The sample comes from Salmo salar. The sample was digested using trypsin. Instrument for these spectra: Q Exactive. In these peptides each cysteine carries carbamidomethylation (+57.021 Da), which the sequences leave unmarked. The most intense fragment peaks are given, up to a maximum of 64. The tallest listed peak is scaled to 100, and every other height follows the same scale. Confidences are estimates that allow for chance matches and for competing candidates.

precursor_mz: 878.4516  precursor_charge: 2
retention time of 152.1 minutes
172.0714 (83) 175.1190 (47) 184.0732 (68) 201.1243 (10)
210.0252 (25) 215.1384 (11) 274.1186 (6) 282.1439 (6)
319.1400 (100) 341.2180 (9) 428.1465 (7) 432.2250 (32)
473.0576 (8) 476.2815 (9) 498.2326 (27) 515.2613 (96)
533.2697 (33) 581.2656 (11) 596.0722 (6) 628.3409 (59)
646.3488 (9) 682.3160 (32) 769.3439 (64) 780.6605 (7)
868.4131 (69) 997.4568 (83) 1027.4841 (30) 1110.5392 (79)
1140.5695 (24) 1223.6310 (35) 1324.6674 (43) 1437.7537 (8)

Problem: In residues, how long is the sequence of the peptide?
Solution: Number of residues: 14.

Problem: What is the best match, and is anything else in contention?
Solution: (carb)-QFLTLLEVSTYNER
Assignment confidence: fairly high, 90%

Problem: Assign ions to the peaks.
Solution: 319.1400 = b2, 515.2613 = b4-H2O, 172.0714 = b1, 997.4568 = y8, 1110.5392 = y9, 868.4131 = y7, 769.3439 = y6, 628.3409 = b5-H2O, 175.1190 = y1, 1324.6674 = y11, 1223.6310 = y10, 533.2697 = b4, 432.2250 = b3, 682.3160 = y5, 581.2656 = y4, 215.1384 = int LT, 646.3488 = b5, 1437.7537 = y12

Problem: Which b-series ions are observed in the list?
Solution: b1, b2, b3, b4 and b5.